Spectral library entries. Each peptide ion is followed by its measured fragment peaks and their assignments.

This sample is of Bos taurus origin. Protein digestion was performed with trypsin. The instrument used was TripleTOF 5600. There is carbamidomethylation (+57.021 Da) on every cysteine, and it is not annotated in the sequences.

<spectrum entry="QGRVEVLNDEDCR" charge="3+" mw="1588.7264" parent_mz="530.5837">
<mz>84.082 86.097 129.106 130.090 155.072 159.076 175.117 183.113 185.165 212.112 243.128 244.083 317.121 318.121 324.163 335.152 341.153 344.152 379.209 450.176 522.262 534.269 553.285 554.271 561.208 570.301 571.312 579.215 580.235 590.312 652.341 655.310 669.368 694.239 718.373 725.342 782.454 791.263 808.286 811.379 819.263 833.386 880.372 887.432 904.341 921.386 932.461 933.478 1012.522 1020.474 1042.516 1332.663 1400.549 1403.620 1461.686</mz>
<h>15.4 38.5 15.4 15.4 11.5 11.5 15.4 45.3 11.5 15.4 11.5 17.9 11.5 15.4 15.4 65.1 11.5 11.5 15.4 28.0 7.9 15.4 28.3 23.1 15.4 51.5 6.3 35.0 7.0 15.4 43.5 15.4 86.6 30.8 15.4 15.4 19.3 34.5 100.0 18.0 12.2 23.0 7.7 15.4 27.0 11.5 11.1 3.7 15.4 7.7 37.1 3.2 3.2 3.2 3.4</h>
<assignment>"" "imm. L/I" "" "" "" "" "y1" "" "" "" "" "" "" "y2-NH3" "" "y2" "" "" "" "y3" "" "" "" "" "y4-H2O" "b5" "" "y4" "" "" "b6-NH3" "" "b6" "y5" "" "" "b7" "y6-NH3" "y6" "" "" "" "" "" "y7-NH3" "y7" "" "" "" "" "" "" "" "" "y12"</assignment>
</spectrum>
Match confidence: 99%

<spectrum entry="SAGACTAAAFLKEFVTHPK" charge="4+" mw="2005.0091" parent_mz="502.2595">
<mz>84.081 110.072 120.081 129.094 131.082 133.046 159.079 169.098 226.160 239.112 244.166 245.163 267.099 274.157 281.048 293.126 415.031 457.246 457.281 482.270 512.190 530.197 548.221 573.966 596.285 659.371 728.396 729.440 729.925 742.399 777.395 780.419 788.456 809.473 810.498 839.451 857.449 860.960 985.542 986.437 986.578 1002.534 1045.550 1073.432 1073.570 1080.446 1080.557 1098.611 1116.590 1144.611 1187.660 1216.708 1245.680 1245.708 1317.747 1336.573 1351.653 1387.756</mz>
<h>30.9 30.9 30.9 54.1 46.3 38.6 38.6 30.9 23.2 23.2 30.9 23.2 23.2 23.2 54.1 23.2 30.9 23.2 35.2 41.0 23.2 30.9 23.2 27.2 33.2 32.0 46.3 19.3 23.2 15.4 15.4 46.3 15.4 23.2 30.9 15.4 100.0 15.4 54.5 7.7 15.4 17.2 16.8 7.7 7.7 7.7 7.7 15.4 15.4 38.6 6.9 6.9 10.1 30.9 6.9 6.9 7.3 64.7</h>
<assignment>"imm. K-NH3" "imm. H" "imm. F" "" "a2" "" "b2" "" "" "internal-TH" "y2" "" "" "" "" "" "" "" "" "y4" "" "b6-H2O" "b6" "y15^3+" "" "" "y6" "" "" "" "" "y14^2+" "" "" "" "y7-H2O" "y7" "" "y8" "" "" "" "" "" "" "" "" "y9" "" "" "" "" "" "y10" "" "" "" "y12"</assignment>
</spectrum>
Match confidence: 99%

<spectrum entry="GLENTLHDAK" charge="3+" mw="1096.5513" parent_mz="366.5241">
<mz>84.045 84.082 86.097 102.055 110.072 129.102 130.087 143.118 147.113 171.114 181.062 187.145 188.104 198.087 199.074 200.142 201.133 215.137 216.096 218.151 225.109 226.085 227.073 244.092 253.094 281.125 299.138 306.128 309.121 324.128 327.129 333.176 333.690 345.144 352.125 352.193 390.700 394.209 399.711 412.215 446.217 449.210 452.226 456.226 467.228 470.238 549.274 577.279 581.267 583.319 675.278 684.370 692.300 694.332 710.312 763.338 781.365 781.392 798.411 799.385 809.377 892.419 909.447 927.456</mz>
<h>3.3 6.0 36.2 2.5 3.8 8.0 4.0 100.0 16.1 11.2 2.3 1.5 1.5 2.1 2.3 2.1 1.3 3.4 3.7 30.7 1.5 5.1 2.9 2.5 20.2 3.2 2.3 1.8 1.7 2.3 7.8 14.1 1.5 2.9 2.1 2.1 1.6 1.5 5.7 1.5 3.1 1.9 4.5 1.7 2.7 40.3 1.6 3.2 3.1 16.0 3.9 15.5 19.4 4.0 6.5 3.5 2.9 1.9 3.3 1.7 4.0 2.7 48.2 29.5</h>
<assignment>"imm. E-H2O" "imm. K-NH3" "imm. L/I" "imm. E" "imm. H" "y1-H2O" "y1-NH3" "a2" "y1" "b2" "" "" "" "" "" "y2-H2O" "" "" "" "y2" "" "internal-EN-H2O" "" "internal-EN" "internal-HD" "" "" "" "" "" "internal-ENT-H2O" "y3" "" "internal-ENT" "" "" "y7-H2O^2+" "" "y7^2+" "" "" "" "y4-H2O" "" "b9-H2O^2+" "y4" "" "" "" "y5" "" "y6" "" "" "" "" "" "y7-NH3" "y7" "" "" "" "y8-H2O" "y8"</assignment>
</spectrum>
Match confidence: 99%